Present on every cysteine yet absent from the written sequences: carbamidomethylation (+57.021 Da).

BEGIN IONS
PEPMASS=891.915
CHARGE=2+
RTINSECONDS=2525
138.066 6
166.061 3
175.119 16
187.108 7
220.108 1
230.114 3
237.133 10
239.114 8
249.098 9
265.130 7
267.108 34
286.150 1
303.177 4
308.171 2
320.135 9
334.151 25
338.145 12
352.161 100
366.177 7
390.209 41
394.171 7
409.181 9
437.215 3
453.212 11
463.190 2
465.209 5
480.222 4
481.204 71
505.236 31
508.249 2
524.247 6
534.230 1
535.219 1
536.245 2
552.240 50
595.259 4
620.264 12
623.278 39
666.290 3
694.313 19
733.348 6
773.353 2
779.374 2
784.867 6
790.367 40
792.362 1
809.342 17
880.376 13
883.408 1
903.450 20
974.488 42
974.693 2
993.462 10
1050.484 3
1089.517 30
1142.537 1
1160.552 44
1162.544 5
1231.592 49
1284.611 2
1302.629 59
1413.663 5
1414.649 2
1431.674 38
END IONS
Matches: {"DVHEAAADALGLDDSQR": "99%"}
Modified residues: none
Monoisotopic mass: 1781.8180 Da
Matched intensity: 94%
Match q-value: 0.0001
Source protein: Type IV methyl-directed restriction enzyme EcoKMrr (mrr, P24202)
Residues: 28-44
Taxon: Escherichia coli
Measured neutral mass: 1781.815 Da
Annotation:
  175.12 y1
  303.18 y2
  390.21 y3
  505.24 y4
  620.26 y5
  733.35 y6
  790.37 y7
  903.45 y8
  974.49 y9
  1089.52 y10
  1160.55 y11
  1231.59 y12
  1302.63 y13
  1431.67 y14
  784.87 y15^2+
  352.16 b3
  481.20 b4
  552.24 b5
  623.28 b6
  694.31 b7
  809.34 b8
  880.38 b9
  993.46 b10
  1050.48 b11
  286.15 y2-17
  1142.54 y11-18
  1284.61 y13-18
  1413.66 y14-18
  1414.65 y14-17
  334.15 b3-18
  463.19 b4-18
  534.23 b5-18
  187.11 a2
  453.21 a4
  524.25 a5
  883.41 p-17^2+
  237.13 int VH
  239.11 int HE-28
  249.10 int HE-18
  267.11 int HE
  320.14 int HEA-18
  338.15 int HEA
  366.18 int VHE
  409.18 int HEAA
  437.22 int VHEA

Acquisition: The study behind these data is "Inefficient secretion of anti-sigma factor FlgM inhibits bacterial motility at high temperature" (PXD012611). Source organism: Escherichia coli. Recorded for this sample: run type: fraction series; material: cells; pool: peptides of all growth temperatures (37°C and 42°C); extract: high pH reversed-phase peptide fraction. Digestion enzyme: trypsin. MS instrument: Q Exactive.